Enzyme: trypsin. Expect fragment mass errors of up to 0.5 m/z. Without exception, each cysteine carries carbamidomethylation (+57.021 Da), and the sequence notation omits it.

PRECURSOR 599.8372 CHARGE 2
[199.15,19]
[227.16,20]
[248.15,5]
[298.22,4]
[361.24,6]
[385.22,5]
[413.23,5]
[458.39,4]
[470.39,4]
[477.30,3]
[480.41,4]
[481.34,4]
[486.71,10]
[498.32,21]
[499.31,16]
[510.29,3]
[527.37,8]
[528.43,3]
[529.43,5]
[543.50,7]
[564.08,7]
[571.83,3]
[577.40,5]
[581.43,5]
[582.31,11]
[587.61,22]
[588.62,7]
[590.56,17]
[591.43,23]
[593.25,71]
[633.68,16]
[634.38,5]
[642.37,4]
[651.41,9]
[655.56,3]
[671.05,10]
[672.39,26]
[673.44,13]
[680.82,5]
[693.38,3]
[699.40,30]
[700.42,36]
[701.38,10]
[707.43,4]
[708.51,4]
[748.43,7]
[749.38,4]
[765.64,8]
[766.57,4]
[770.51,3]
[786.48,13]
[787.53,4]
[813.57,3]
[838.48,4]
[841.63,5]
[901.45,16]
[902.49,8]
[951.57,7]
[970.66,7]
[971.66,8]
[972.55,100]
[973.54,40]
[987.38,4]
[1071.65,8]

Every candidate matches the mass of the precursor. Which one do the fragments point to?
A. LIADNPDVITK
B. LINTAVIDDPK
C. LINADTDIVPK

A - LIADNPDVITK.

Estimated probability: 99%
Marked peaks: 248.15 (y2) | 361.24 (y3) | 672.39 (y6) | 786.48 (y7) | 901.45 (y8) | 972.55 (y9) | 486.71 (y9^2) | 543.50 (y10^2) | 227.16 (b2) | 298.22 (b3) | 413.23 (b4) | 527.37 (b5) | 838.48 (b8) | 951.57 (b9) | 510.29 (b5-17) | 199.15 (a2) | 385.22 (a4) | 528.43 (b5 M+1) | 673.44 (y6 M+1) | 787.53 (y7 M+1) | 902.49 (y8 M+1) | 973.54 (y9 M+1)